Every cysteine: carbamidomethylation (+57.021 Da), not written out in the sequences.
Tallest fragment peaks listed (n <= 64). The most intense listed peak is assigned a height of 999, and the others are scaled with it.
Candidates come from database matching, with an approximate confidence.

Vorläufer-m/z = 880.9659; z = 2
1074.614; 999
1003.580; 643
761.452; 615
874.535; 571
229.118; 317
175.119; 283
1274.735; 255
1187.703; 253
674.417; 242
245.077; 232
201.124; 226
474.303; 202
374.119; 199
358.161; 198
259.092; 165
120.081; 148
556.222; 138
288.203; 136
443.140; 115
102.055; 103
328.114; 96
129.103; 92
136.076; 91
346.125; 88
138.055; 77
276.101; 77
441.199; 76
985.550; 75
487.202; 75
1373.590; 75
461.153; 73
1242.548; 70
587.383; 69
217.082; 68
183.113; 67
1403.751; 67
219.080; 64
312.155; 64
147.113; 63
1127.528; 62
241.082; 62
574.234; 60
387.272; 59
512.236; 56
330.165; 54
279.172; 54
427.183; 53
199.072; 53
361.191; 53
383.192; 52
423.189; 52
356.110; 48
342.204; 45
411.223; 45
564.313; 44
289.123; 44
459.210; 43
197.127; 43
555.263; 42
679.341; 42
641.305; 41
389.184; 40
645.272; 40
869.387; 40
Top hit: LDEESLAELSSLSVLR
Probability: 99%
PTMs: none; Elemental formula: C75H129N19O29; Calculated mass: 1759.9204 Da; Precursor error: -1.8 ppm; Backbone bonds with an ion: 14 of 15; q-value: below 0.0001; Protein: Leucine-rich repeats and immunoglobulin-like domains protein 1 (LRIG1, Q96JA1); Residues: 322-337; Species: Homo sapiens; Order not shown by the fragments: L1-D2
Fragment assignments: {"y10": 1074.614, "y9": 1003.580, "y7": 761.452, "y8": 874.535, "b2": 229.118, "y1": 175.119, "y12": 1274.735, "y11": 1187.703, "y6": 674.417, "int DE": 245.077, "a2": 201.124, "y4": 474.303, "int DEE": 374.119, "b3": 358.161, "int EE": 259.092, "b5-H2O": 556.222, "y2": 288.203, "imm. E": 102.055, "int EES-H2O": 328.114, "int EES": 346.125, "b4": 487.202, "int DEES": 461.153, "y5": 587.383, "int ES": 217.082, "int EE-H2O": 241.082, "b5": 574.234, "y3": 387.272, "a3": 330.165, "int ES-H2O": 199.072, "int DEE-H2O": 356.110, "a4": 459.210, "b8-H2O": 869.387}

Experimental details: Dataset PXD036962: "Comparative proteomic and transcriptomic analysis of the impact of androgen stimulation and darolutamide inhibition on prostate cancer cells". Species of origin: Homo sapiens. Experimental condition: strain: VCaP; material: prostate cancer cell line. enzyme=trypsin. Note that the data were acquired on Q Exactive Plus with HCD fragmentation.